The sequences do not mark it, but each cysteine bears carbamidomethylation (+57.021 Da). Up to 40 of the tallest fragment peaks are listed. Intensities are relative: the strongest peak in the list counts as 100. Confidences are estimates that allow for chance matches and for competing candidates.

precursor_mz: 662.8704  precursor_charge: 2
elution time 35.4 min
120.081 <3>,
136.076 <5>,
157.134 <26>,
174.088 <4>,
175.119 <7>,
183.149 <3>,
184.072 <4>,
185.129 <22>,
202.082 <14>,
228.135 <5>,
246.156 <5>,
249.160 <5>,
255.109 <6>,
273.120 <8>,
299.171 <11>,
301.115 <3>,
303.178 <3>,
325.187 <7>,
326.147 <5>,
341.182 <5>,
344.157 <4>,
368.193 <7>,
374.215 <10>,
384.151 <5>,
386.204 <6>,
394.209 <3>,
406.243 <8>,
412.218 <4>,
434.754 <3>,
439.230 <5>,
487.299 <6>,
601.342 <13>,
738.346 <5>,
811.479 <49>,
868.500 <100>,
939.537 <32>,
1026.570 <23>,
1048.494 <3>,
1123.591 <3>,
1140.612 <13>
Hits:
  ALNSAGPINIQAR (prob. 99%)
Modified residues: none | Theoretical neutral mass: 1323.7259 Da | Error: +0.3 ppm | Explained intensity: 88% | Cleavages seen: 10 of 12 | From protein: Slr1616 protein (slr1616, P72894) | Species: Synechocystis sp. | Measured neutral mass: 1323.726 Da | Residues whose order the peaks leave open: A1-L2, P7-I8
Identified fragments: 868.500 (y8) | 811.479 (y7) | 939.537 (y9) | 157.134 (a2) | 1026.570 (y10) | 185.129 (b2) | 202.082 (int NS) | 601.342 (y5) | 1140.612 (y11) | 299.171 (b3) | 374.215 (y3) | 406.243 (y7++) | 273.120 (int NSA) | 175.119 (y1) | 368.193 (b4-H2O) | 325.187 (int PIN) | 487.299 (y4) | 386.204 (b4) | 255.109 (int NSA-H2O) | 228.135 (int LN) | 439.230 (b5-H2O) | 246.156 (y2) | 174.088 (int NS-CO) | 184.072 (int NS-H2O) | 434.754 (y8++) | 1123.591 (y11-NH3)

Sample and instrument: The sample derives from Synechocystis sp. PCC 6803 substr. GT-I. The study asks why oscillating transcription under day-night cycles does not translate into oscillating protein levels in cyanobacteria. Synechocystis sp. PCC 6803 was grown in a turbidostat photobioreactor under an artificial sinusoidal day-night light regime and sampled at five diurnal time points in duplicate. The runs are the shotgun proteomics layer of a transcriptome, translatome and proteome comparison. The protein sample was treated with trypsin for digestion. These are HCD spectra acquired on Q Exactive HF.